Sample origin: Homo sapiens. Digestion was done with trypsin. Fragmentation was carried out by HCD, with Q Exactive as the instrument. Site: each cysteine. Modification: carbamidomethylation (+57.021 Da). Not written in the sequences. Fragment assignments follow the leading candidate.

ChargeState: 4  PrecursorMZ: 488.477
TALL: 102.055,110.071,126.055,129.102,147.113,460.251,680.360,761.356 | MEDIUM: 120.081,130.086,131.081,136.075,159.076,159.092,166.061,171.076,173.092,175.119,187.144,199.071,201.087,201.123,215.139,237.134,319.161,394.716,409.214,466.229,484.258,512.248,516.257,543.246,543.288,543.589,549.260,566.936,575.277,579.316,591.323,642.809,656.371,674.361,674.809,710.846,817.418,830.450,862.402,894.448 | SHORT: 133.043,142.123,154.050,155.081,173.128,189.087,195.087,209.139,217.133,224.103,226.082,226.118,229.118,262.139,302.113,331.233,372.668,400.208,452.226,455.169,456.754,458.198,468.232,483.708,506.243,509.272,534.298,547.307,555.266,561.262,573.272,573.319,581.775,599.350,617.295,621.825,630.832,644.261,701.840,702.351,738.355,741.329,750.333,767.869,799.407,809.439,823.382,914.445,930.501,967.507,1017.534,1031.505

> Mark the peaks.
147.113 (y1); 262.139 (y2); 319.161 (y3); 466.229 (y4); 579.316 (y5); 680.360 (y6); 817.418 (y7); 409.214 (y7++); 930.501 (y8); 1017.534 (y9); 509.272 (y9++); 573.319 (y10++); 630.832 (y11++); 710.846 (y12++); 767.869 (y13++); 512.248 (y13+++); 555.266 (y14+++); 458.198 (b12+++); 129.102 (y1-H2O); 130.086 (y1-NH3); 799.407 (y7-H2O); 400.208 (y7-H2O++); 456.754 (y8-H2O++); 621.825 (y11-H2O++); 701.840 (y12-H2O++); 823.382 (y14-H2O++); 199.071 (b2-H2O); 102.055 (a1); 189.087 (a2); 110.071 (immonium H); 120.081 (immonium F); 133.043 (immonium C(cam))

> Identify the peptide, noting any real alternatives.
ESAENCDKSLHTLFGDK (prob. 99%)

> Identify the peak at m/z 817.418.
mz=817.418; ion=y7; description=the last 7 residues (HTLFGDK), charge 1+

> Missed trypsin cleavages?
1; cleavage was missed after K8.